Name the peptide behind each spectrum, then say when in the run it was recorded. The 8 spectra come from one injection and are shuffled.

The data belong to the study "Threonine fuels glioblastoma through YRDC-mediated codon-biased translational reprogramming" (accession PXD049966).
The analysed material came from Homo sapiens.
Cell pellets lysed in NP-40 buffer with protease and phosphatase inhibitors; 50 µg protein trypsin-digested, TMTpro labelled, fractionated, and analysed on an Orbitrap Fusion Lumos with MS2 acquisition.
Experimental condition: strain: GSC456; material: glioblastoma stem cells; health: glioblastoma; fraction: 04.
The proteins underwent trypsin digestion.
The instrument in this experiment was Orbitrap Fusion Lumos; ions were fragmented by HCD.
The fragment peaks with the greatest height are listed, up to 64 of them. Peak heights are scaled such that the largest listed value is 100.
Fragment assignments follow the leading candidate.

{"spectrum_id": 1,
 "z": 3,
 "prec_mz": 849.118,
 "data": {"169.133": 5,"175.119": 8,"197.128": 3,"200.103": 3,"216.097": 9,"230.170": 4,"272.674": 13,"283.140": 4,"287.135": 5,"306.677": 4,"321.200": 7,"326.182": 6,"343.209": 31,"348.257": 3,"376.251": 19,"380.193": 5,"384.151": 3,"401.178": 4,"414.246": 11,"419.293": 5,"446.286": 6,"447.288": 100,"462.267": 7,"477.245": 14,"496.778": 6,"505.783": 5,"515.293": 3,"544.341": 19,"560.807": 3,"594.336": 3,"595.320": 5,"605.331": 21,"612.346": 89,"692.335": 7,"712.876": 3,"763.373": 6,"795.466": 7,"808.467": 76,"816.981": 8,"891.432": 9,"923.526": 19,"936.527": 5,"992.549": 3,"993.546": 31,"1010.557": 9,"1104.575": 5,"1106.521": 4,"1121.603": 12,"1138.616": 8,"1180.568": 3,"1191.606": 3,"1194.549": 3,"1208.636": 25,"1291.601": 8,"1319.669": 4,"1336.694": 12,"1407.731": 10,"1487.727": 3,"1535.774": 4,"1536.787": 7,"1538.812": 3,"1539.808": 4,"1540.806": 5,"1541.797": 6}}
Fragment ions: 175.12 y1 | 343.21 y3 | 414.25 y4 | 515.29 y5 | 612.35 y6 | 306.68 y6^2 | 808.47 y8 | 936.53 y9 | 993.55 y10 | 1121.60 y11 | 1208.64 y12 | 1336.69 y13 | 1407.73 y14 | 376.25 b1 | 447.29 b2 | 544.34 b3 | 795.47 b6 | 923.53 b7 | 1010.56 b8 | 1138.62 b9 | 326.18 y3-17 | 594.34 y6-18 | 595.32 y6-17 | 1104.58 y11-17 | 1191.61 y12-17 | 1319.67 y13-17 | 992.55 b8-18 | 348.26 a1 | 419.29 a2 | 169.13 PV-28 internal | 197.13 PV internal | 200.10 QA internal | 216.10 QS internal | 283.14 PGQ internal | 287.14 SQA internal | 380.19 PPGQ internal | 401.18 GQSQ internal | 477.25 PPPGQ internal
Ranking:
1. (tmtpro)-AAPPPGQSQAQSQGQPVPTAPAR (confident, 99%)
Eluted at 50.0 min

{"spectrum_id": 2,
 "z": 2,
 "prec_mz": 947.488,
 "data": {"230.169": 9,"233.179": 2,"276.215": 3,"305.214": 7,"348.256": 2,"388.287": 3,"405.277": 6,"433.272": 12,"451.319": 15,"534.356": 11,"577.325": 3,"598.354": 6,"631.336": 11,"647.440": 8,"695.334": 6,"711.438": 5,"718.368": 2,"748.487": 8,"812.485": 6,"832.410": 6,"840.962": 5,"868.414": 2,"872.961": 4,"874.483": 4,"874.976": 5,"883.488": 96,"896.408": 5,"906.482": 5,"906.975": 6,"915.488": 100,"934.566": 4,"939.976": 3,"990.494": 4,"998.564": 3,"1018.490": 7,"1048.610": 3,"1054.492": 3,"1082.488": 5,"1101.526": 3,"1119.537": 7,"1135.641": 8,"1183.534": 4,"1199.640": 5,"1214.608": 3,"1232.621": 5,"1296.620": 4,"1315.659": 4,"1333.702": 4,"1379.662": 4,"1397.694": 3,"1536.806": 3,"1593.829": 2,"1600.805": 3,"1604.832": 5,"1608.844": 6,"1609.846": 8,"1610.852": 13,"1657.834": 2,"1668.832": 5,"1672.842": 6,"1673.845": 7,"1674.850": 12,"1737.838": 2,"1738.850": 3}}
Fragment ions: 451.32 y1 | 598.35 y2 | 711.44 y3 | 812.49 y4 | 998.56 y5 | 1199.64 y7 | 433.27 b1 | 695.33 b3 | 896.41 b5 | 1082.49 b6 | 1183.53 b7 | 1296.62 b8 | 534.36 y2-64 | 647.44 y3-64 | 748.49 y4-64 | 934.57 y5-64 | 1048.61 y6-64 | 1135.64 y7-64 | 1397.69 y9-64 | 631.34 b3-64 | 718.37 b4-64 | 832.41 b5-64 | 1018.49 b6-64 | 1119.54 b7-64 | 1232.62 b8-64 | 1379.66 b9-64 | 405.28 a1 | 868.41 a5 | 1054.49 a6 | 915.49 precursor-64^2 | 305.21 whole tag
Ranking:
1. (tmtpro)-QM(ox)DSNWTLM(ox)K(tmtpro) (confident, 99%)
Eluted at 72.0 min

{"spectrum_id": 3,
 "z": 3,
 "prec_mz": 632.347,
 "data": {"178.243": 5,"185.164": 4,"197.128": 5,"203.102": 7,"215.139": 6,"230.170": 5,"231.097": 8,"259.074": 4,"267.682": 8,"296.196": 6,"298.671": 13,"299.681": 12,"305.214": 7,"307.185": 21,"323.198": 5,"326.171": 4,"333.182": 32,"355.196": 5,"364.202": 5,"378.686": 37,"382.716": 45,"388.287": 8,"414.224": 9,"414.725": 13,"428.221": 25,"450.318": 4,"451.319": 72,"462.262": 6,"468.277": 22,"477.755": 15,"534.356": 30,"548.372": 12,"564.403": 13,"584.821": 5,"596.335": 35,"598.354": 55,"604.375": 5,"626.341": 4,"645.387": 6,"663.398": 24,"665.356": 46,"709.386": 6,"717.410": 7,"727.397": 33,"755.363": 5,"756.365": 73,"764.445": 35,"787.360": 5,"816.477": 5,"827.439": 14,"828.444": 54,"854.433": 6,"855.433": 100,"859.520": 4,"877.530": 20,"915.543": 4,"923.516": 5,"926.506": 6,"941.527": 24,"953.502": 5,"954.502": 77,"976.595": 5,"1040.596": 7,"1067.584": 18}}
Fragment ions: 451.32 y1 | 598.35 y2 | 299.68 y2^2 | 727.40 y3 | 364.20 y3^2 | 828.44 y4 | 414.73 y4^2 | 941.53 y5 | 1040.60 y6 | 468.28 b1 | 596.34 b2 | 756.37 b3 | 855.43 b4 | 954.50 b5 | 1067.58 b6 | 534.36 y2-64 | 267.68 y2-64^2 | 663.40 y3-64 | 709.39 y3-18 | 355.20 y3-18^2 | 764.45 y4-64 | 877.53 y5-64 | 923.52 y5-18 | 462.26 y5-18^2 | 976.60 y6-64 | 827.44 a4 | 926.51 a5 | 626.34 precursor-18^3 | 197.13 LT-18 internal | 203.10 TE-28 internal | 215.14 LT internal | 231.10 TE internal | 305.21 whole tag
Ranking:
1. (tmtpro)-YQC(cam)VVLTEM(ox)K(tmtpro) (confident, 99%)
Eluted at 77.7 min

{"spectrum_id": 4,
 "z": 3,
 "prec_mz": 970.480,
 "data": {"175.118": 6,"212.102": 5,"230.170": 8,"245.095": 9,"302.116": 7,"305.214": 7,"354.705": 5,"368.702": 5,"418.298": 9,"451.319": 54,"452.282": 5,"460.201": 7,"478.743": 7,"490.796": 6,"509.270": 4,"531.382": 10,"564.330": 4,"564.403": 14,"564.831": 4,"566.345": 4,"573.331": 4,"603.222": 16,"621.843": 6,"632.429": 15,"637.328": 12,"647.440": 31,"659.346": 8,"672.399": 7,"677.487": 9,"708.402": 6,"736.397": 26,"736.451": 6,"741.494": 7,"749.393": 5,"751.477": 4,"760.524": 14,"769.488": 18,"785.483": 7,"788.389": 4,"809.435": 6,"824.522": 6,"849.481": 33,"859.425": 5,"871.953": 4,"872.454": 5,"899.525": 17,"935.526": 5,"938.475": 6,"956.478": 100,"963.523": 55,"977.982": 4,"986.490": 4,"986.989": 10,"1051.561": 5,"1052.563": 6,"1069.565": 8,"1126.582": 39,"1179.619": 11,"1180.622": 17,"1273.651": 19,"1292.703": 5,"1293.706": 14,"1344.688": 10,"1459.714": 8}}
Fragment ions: 175.12 y1 | 659.35 y6 | 788.39 y7 | 859.43 y8 | 956.48 y9 | 478.74 y9^2 | 1069.57 y10 | 1126.58 y11 | 1273.65 y12 | 1344.69 y13 | 1459.71 y14 | 509.27 b2 | 637.33 b3 | 736.40 b4 | 849.48 b5 | 963.52 b6 | 938.48 y9-18 | 1051.56 y10-18 | 573.33 b3-64 | 672.40 b4-64 | 785.48 b5-64 | 899.53 b6-64 | 708.40 a4 | 935.53 a6 | 212.10 NP internal | 245.10 PM(ox) internal | 302.12 PM(ox)G internal | 603.22 PM(ox)GWD internal | 305.21 whole tag | 1052.56 y10-18 13C
Ranking:
1. (tmtpro)-GM(ox)QVINPM(ox)GWDAFGLPAENAAVER (confident, 99%)
Eluted at 115.2 min

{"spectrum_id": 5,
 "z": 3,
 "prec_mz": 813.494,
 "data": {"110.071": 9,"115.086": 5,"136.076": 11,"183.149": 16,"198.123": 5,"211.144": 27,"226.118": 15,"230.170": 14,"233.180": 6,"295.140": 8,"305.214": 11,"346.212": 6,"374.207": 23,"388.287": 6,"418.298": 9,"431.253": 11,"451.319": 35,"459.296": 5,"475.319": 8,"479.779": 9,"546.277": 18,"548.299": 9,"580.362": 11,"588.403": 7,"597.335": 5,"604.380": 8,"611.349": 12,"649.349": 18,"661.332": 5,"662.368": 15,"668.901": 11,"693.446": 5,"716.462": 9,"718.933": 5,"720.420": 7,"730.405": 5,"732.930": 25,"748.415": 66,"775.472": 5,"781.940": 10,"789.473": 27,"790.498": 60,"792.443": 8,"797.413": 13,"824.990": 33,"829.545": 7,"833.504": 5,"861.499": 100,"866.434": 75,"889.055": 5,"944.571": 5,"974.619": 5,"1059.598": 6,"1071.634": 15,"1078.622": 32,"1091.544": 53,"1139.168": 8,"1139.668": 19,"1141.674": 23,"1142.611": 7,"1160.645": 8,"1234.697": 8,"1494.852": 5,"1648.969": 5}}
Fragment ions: 451.32 y1 | 580.36 y2 | 693.45 y3 | 790.50 y4 | 974.62 y6 | 889.06 y10^2 | 418.30 b1 | 662.37 b3 | 604.38 b5^2 | 668.90 b6^2 | 732.93 b7^2 | 789.47 b8^2 | 1648.97 b9 | 824.99 b9^2 | 305.21 whole tag
Ranking:
1. (tmtpro)-LEDLK(tmtpro)EQLAPLEK(tmtpro) (confident, 99%)
Eluted at 110.1 min

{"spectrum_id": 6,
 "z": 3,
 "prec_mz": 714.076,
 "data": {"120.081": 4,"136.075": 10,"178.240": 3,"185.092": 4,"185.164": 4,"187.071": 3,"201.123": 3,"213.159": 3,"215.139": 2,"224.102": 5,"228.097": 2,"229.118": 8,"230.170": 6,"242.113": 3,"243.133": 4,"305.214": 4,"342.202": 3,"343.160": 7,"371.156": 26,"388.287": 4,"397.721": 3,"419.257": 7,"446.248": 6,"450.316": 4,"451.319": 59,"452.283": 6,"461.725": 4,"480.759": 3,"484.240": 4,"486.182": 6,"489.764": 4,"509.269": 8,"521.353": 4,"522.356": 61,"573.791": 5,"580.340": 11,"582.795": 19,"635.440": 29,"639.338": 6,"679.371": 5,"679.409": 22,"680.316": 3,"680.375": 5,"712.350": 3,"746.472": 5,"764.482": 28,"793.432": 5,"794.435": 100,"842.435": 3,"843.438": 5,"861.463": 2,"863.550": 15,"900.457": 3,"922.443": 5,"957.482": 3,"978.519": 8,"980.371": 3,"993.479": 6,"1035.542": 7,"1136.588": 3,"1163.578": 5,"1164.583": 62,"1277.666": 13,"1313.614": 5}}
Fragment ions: 451.32 y1 | 522.36 y2 | 635.44 y3 | 764.48 y4 | 863.55 y5 | 452.28 b1 | 580.34 b2 | 679.41 b3 | 794.44 b4 | 978.52 b6 | 1035.54 b7 | 1164.58 b8 | 1277.67 b9 | 746.47 y4-18 | 1136.59 a8 | 185.09 PS internal | 185.16 IV-28 internal | 187.07 GE internal | 201.12 VE-28 internal | 213.16 IV internal | 215.14 EI-28 internal | 224.10 PSG-18 internal | 229.12 VE internal | 242.11 PSG internal | 243.13 EI internal | 342.20 EIV internal | 343.16 QVD internal | 371.16 PSGE internal | 484.24 PSGEI internal | 120.08 Imm-F | 305.21 whole tag
Ranking:
1. (tmtpro)-FQVDPSGEIVELAK(tmtpro) (confident, 99%)
Eluted at 113.3 min

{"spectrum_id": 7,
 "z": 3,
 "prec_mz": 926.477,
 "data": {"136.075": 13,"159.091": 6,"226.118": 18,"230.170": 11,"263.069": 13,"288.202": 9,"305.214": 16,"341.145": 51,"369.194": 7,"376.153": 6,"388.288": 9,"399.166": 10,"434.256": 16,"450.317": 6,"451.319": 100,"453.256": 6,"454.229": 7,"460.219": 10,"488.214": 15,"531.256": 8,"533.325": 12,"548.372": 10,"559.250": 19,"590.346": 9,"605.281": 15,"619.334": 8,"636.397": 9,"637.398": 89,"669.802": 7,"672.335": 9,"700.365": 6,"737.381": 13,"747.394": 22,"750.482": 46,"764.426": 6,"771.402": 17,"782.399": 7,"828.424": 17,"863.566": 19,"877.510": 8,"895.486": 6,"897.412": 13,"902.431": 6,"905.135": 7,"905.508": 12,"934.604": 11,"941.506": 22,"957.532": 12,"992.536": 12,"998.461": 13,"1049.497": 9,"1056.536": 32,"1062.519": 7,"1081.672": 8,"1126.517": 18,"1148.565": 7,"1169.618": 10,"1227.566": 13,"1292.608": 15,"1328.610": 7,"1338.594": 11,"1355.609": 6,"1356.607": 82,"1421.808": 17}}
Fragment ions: 451.32 y1 | 637.40 y2 | 750.48 y3 | 863.57 y4 | 934.60 y5 | 1081.67 y6 | 1421.81 y9 | 434.26 b1 | 533.33 b2 | 590.35 b3 | 737.38 b4 | 897.41 b5 | 998.46 b6 | 1126.52 b7 | 1227.57 b8 | 1356.61 b9 | 1062.52 b7-64 | 1292.61 b9-64 | 1338.59 b9-18 | 1328.61 a9 | 226.12 PQ internal | 341.15 PQD internal | 488.21 PQDF internal | 559.25 PQDFA internal | 672.34 PQDFAL internal | 159.09 Imm-W | 305.21 whole tag
Ranking:
1. (tmtpro)-EVGM(ox)C(cam)TQTEPQDFALLWK(tmtpro) (confident, 99%)
Eluted at 118.1 min

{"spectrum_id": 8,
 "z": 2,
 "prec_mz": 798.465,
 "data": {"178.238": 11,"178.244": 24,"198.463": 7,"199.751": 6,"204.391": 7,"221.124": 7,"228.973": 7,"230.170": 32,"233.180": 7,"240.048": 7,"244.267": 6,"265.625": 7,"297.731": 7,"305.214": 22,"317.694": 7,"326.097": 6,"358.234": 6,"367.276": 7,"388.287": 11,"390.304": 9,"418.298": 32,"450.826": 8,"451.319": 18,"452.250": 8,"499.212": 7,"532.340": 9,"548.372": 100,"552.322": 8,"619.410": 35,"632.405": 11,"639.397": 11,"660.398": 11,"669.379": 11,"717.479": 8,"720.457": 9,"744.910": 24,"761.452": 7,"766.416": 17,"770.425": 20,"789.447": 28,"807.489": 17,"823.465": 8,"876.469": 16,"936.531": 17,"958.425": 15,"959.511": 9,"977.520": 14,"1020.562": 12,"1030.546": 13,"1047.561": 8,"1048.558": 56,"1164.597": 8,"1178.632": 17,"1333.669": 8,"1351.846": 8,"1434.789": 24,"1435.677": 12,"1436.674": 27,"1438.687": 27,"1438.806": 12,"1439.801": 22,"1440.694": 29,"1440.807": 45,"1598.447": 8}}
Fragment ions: 451.32 y1 | 548.37 y2 | 619.41 y3 | 720.46 y4 | 807.49 y5 | 936.53 y6 | 1178.63 y8 | 418.30 b1 | 532.34 b2 | 660.40 b3 | 789.45 b4 | 876.47 b5 | 977.52 b6 | 1048.56 b7 | 1047.56 y7-17 | 959.51 b6-18 | 1030.55 b7-18 | 390.30 a1 | 632.41 a3 | 761.45 a4 | 1020.56 a7 | 305.21 whole tag
Ranking:
1. (tmtpro)-LNQESTAPK(tmtpro) (confident, 99%)
Eluted at 50.0 min